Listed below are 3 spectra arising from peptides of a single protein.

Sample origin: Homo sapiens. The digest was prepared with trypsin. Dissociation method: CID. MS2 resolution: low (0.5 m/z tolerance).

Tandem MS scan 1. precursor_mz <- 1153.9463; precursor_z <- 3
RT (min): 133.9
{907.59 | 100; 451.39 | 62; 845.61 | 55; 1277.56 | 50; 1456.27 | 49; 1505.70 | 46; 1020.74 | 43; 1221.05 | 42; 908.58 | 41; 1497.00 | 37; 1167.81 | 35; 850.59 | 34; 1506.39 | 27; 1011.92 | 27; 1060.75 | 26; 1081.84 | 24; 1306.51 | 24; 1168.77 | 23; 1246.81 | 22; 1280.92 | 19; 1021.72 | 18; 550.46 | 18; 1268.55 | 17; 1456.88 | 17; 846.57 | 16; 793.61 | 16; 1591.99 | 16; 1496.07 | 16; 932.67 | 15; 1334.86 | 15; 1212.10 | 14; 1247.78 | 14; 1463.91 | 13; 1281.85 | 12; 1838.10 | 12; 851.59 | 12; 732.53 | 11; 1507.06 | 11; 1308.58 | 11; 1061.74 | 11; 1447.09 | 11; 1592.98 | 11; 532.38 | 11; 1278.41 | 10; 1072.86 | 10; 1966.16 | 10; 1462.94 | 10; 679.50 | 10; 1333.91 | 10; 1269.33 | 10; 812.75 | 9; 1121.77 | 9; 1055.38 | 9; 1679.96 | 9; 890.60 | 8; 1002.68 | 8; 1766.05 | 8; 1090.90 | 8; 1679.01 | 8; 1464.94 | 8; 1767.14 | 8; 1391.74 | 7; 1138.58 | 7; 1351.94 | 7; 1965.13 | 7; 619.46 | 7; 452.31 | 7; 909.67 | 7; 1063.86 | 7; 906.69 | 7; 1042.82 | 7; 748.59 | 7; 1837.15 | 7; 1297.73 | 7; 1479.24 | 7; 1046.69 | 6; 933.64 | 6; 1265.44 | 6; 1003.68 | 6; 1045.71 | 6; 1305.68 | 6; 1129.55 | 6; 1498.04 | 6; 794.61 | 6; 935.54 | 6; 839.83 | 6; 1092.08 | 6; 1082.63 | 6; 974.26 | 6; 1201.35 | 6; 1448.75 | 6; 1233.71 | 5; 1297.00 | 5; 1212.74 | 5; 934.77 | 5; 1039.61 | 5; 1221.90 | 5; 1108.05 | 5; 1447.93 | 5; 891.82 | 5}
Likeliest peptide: (tmtpro)-GGLSLLSQGESEESSAQGSALFLGGNEVK(tmtpro)
Match confidence: 0.99
Explained peaks:
mz,ion
451.39,y1 +K(tmtpro)
550.46,y2 +V
679.50,y3 +E
793.61,y4 +N
850.59,y5 +G
907.59,y6 +G
1020.74,y7 +L
1167.81,y8 +F
1280.92,y9 +L
1351.94,y10 +A
1496.07,y12 +GS
748.59,y12++
812.75,y13++ +Q
1308.58,y23++
532.38,b3 +(tmtpro)-GGL
619.46,b4 +S
732.53,b5 +L
845.61,b6 +L
932.67,b7 +S
1060.75,b8 +Q
1246.81,b10 +GE
1462.94,b12 +SE
1591.99,b13 +E
1679.01,b14 +S
1766.05,b15 +S
1837.15,b16 +A
1965.13,b17 +Q
1011.92,b18++ +G
1221.05,b22++
1277.56,b23++ +L
1505.70,b28++
890.60,y6-NH3
1042.82,b8-H2O
974.26,b17-H2O++
1081.84,b20-H2O++
1268.55,b23-H2O++
1447.09,b27-H2O++
1055.38,b19++ or y18-H2O++
1333.91,b11 or y10-H2O
452.31,y1 iso1
794.61,y4 iso1
846.57,b6 iso1
851.59,y5 iso1
908.58,y6 iso1
933.64,b7 iso1
1021.72,y7 iso1
1061.74,b8 iso1
1168.77,y8 iso1
1247.78,b10 iso1
1281.85,y9 iso1
1592.98,b13 iso1
1679.96,b14 iso1
1767.14,b15 iso1
1966.16,b17 iso1

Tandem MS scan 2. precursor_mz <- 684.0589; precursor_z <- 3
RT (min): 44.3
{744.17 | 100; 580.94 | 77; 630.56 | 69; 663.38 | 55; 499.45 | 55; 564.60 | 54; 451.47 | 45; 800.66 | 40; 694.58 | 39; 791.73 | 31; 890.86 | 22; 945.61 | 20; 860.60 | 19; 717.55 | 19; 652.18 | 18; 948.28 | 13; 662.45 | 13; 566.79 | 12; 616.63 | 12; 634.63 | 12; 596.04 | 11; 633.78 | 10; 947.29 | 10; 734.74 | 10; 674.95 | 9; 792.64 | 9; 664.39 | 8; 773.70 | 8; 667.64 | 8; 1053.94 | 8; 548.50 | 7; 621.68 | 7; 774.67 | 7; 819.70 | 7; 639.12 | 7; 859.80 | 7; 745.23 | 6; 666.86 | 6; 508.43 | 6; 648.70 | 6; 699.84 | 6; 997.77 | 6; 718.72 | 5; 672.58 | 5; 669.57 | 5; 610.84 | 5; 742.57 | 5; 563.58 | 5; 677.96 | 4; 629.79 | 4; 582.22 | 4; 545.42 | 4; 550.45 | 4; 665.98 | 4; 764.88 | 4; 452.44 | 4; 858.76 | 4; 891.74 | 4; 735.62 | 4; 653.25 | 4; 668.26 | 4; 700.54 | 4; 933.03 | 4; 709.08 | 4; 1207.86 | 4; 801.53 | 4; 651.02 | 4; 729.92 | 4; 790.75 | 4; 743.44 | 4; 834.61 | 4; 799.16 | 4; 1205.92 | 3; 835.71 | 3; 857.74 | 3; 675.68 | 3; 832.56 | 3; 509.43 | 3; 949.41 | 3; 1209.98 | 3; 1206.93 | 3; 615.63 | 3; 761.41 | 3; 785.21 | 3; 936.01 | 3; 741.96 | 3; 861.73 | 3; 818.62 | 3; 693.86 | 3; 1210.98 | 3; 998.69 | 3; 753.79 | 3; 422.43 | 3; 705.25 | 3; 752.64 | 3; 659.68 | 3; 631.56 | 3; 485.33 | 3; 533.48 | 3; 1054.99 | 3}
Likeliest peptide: (tmtpro)-SQNPEHYVQVLK(tmtpro)
Match confidence: 0.99
Explained peaks:
mz,ion
451.47,y1 +K(tmtpro)
564.60,y2 +L
791.73,y4 +QV
890.86,y5 +V
596.04,y7++ +HY
634.63,b3 +(tmtpro)-SQN
860.60,b5 +PE
997.77,b6 +H
499.45,b6++
580.94,b7++ +Y
630.56,b8++ +V
694.58,b9++ +Q
744.17,b10++ +V
800.66,b11++ +L
452.44,y1 iso1
792.64,y4 iso1
861.73,b5 iso1
891.74,y5 iso1
998.69,b6 iso1

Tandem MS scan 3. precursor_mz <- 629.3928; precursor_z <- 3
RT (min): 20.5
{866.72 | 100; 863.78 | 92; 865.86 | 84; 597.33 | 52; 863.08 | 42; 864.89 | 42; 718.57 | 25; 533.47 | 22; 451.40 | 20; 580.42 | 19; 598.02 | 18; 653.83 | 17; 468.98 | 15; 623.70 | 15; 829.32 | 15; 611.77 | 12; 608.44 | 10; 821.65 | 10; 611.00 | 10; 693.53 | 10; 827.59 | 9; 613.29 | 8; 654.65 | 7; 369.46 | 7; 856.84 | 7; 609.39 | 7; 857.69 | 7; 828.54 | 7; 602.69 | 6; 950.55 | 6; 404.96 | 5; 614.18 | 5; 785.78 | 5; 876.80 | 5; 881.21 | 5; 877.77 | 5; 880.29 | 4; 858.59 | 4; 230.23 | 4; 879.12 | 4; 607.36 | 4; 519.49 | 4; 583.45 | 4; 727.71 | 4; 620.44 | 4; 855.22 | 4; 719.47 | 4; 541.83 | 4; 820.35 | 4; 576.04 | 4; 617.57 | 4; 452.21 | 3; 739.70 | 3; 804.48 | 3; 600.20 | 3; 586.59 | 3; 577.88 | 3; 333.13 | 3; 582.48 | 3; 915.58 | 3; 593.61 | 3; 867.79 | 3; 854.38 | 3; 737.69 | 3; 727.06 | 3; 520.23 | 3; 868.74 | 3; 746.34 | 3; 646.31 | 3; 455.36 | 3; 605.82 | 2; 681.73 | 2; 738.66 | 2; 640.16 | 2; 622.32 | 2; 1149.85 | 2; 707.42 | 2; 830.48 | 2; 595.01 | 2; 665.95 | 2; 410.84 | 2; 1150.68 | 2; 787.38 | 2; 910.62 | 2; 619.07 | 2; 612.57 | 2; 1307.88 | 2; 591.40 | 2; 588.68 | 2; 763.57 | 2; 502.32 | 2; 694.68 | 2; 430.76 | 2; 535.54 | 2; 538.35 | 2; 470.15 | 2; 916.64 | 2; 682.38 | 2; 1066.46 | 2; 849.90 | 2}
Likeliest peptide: (tmtpro)-K(tmtpro)AQEQIEK(tmtpro)
Match confidence: 0.99
Explained peaks:
mz,ion
451.40,y1 +K(tmtpro)
580.42,y2 +E
693.53,y3 +I
821.65,y4 +Q
950.55,y5 +E
1149.85,y7 +AQ
737.69,b1 +(tmtpro)-K(tmtpro)
468.98,b3++ +AQ
533.47,b4++ +E
597.33,b5++ +Q
653.83,b6++ +I
718.57,b7++ +E
623.70,precursor-H2O+++
452.21,y1 iso1
694.68,y3 iso1

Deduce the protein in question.
Erythroid differentiation-related factor 1 (EDRF1, Q3B7T1).

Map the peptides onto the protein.
GGLSLLSQGESEESSAQGSALFLGGNEVK (20-48), SQNPEHYVQVLK (827-838), KAQEQIEK (987-994).

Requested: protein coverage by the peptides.
Out of 1238 residues, 49; that is 4%.